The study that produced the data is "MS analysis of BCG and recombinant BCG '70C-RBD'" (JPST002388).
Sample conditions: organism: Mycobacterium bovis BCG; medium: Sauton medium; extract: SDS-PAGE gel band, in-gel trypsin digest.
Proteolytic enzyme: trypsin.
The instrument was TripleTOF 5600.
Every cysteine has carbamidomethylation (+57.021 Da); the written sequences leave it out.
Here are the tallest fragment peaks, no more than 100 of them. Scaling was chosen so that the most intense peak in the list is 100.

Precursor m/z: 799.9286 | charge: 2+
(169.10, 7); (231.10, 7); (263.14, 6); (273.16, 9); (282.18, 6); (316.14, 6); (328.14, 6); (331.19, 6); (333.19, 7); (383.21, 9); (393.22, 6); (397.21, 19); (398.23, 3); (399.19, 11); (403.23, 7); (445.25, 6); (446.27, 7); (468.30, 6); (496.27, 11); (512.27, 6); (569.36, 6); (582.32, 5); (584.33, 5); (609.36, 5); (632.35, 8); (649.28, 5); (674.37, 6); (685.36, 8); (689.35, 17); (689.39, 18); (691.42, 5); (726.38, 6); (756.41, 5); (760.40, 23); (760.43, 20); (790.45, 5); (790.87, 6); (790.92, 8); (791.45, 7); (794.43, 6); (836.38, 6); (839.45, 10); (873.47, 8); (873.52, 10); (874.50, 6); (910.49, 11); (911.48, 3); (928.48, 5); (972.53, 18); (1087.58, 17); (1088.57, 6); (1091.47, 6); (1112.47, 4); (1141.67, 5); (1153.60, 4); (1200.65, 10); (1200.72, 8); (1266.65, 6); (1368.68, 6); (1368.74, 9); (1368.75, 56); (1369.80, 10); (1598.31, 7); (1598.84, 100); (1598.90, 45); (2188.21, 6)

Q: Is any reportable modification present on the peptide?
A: Nope.

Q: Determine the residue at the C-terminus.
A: The residue is arginine (R).

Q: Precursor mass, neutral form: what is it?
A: M = (m/z − 1.00728) × 2 = 1597.843 Da.

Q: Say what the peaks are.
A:
231.10,b2
282.18,internal PAL
328.14,b3
333.19,y3
397.21,internal PALD
399.19,b4
446.27,y4
496.27,internal PALDV
512.27,b5
609.36,internal PALDVL
632.35,y5
689.39,y6
726.38,b7
760.40,y7
790.92,parent-H2O++
791.45,parent-NH3++
839.45,b8
873.47,y8
910.49,b9
911.48,b9 13C
972.53,y9
1087.58,y10
1088.57,y10 13C
1153.60,b11
1200.65,y11
1266.65,b12
1368.75,y13
1598.84,parent

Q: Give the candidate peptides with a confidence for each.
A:
  TEPALDVLAGWLASR 99%

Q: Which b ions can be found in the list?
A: b2, b3, b4, b5, b7, b8, b9, b11 and b12.

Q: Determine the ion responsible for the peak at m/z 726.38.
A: The ion at m/z 726.38 is b7, corresponding to the first 7 residues (TEPALDV), charge 1+.

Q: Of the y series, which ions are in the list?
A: y3, y4, y5, y6, y7, y8, y9, y10, y11 and y13.

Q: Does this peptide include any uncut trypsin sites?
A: No missed sites.